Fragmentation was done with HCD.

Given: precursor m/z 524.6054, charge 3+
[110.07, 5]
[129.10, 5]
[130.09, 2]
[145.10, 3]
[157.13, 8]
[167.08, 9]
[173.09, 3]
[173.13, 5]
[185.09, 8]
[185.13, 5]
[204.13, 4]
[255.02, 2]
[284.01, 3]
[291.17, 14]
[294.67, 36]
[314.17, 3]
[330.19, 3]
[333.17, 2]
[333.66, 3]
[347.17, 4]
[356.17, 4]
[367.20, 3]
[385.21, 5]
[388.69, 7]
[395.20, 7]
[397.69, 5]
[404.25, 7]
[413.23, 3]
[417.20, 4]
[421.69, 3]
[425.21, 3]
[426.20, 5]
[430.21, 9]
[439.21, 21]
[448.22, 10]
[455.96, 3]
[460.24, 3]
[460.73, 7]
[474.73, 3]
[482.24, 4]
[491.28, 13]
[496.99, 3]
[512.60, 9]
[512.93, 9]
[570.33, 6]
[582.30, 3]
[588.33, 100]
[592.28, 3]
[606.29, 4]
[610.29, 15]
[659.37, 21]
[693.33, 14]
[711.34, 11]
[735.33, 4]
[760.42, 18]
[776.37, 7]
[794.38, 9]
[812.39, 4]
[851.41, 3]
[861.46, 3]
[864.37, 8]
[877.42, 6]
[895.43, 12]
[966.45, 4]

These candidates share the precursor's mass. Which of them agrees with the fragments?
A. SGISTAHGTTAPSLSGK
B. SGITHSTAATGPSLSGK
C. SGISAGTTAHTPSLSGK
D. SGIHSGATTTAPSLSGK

The answer is D.

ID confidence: very strong
Matched peaks: 110.07 immonium H; 129.10 y(1)-H2O+; 130.09 y(1)-NH3+; 145.10 internal-AT-CO; 167.08 internal-PS-H2O; 173.09 internal-AT; 185.09 internal-PS; 204.13 y(2)+; 291.17 y(3)+; 294.67 y(6)++; 330.19 y(7)++; 347.17 b(8)-H2O++; 356.17 b(8)++; 385.21 internal-PSLS; 395.20 b(4)+; 397.69 b(9)-H2O++; 404.25 y(4)+; 448.22 b(10)-H2O++; 482.24 b(5)+; 491.28 y(5)+; 570.33 y(6)-H2O+; 582.30 a(7)+; 588.33 y(6)+; 592.28 b(7)-H2O+; 610.29 b(7)+; 659.37 y(7)+; 693.33 b(8)-H2O+; 711.34 b(8)+; 760.42 y(8)+; 794.38 b(9)-H2O+; 812.39 b(9)+; 861.46 y(9)+; 895.43 b(10)-H2O+